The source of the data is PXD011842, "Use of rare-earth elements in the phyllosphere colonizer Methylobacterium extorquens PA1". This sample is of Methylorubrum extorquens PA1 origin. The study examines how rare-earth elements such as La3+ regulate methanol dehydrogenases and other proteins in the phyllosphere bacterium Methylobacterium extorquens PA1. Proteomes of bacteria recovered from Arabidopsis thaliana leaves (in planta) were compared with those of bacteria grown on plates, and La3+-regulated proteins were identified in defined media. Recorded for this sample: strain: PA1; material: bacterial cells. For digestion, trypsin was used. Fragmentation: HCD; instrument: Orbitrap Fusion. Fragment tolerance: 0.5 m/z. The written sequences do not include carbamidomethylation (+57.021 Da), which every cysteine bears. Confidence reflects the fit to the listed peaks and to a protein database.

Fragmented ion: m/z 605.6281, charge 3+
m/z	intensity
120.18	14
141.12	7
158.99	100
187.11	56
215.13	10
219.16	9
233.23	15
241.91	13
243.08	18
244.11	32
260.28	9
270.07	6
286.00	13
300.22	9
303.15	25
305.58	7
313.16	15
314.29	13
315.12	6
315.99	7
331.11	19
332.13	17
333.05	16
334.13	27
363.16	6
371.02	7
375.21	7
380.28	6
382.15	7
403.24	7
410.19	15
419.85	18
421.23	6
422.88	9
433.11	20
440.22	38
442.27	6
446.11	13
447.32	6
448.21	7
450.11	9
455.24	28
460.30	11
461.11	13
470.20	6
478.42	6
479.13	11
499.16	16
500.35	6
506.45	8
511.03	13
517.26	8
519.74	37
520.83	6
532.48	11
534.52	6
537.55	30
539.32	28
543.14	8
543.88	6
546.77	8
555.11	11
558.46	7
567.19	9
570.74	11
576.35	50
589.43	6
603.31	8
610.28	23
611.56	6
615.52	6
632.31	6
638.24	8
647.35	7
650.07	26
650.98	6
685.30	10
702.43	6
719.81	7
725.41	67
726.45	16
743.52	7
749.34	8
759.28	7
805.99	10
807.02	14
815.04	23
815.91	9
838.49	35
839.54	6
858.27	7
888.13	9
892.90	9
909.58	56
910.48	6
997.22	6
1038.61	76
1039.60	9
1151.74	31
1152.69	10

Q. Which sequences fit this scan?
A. DAGSDAFLEALDAVHAGR (0.99)

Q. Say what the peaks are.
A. 440.22 y4, 539.32 y5, 610.28 y6, 725.41 y7, 838.49 y8, 419.85 y8²⁺, 909.58 y9, 455.24 y9²⁺, 1038.61 y10, 519.74 y10²⁺, 1151.74 y11, 576.35 y11²⁺, 650.07 y12²⁺, 685.30 y13²⁺, 815.04 y16²⁺, 187.11 b2, 244.11 b3, 331.11 b4, 446.11 b5, 517.26 b6, 603.31 b12²⁺, 215.13 y2-NH3, 313.16 b4-H2O, 499.16 b6-H2O, 759.28 b8-H2O, 158.99 a2, 749.34 a8, 303.15 y3 or a4, 120.18 immonium F, 500.35 b6-H2O M+1, 726.45 y7 M+1, 839.54 y8 M+1, 910.48 y9 M+1, 1039.60 y10 M+1, 1152.69 y11 M+1

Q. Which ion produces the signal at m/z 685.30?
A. m/z 685.30: y13²⁺, the last 13 residues (AFLEALDAVHAGR), charge 2+.

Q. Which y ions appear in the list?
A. y4, y5, y6, y7, y8, y9, y10, y11, y12, y13 and y16.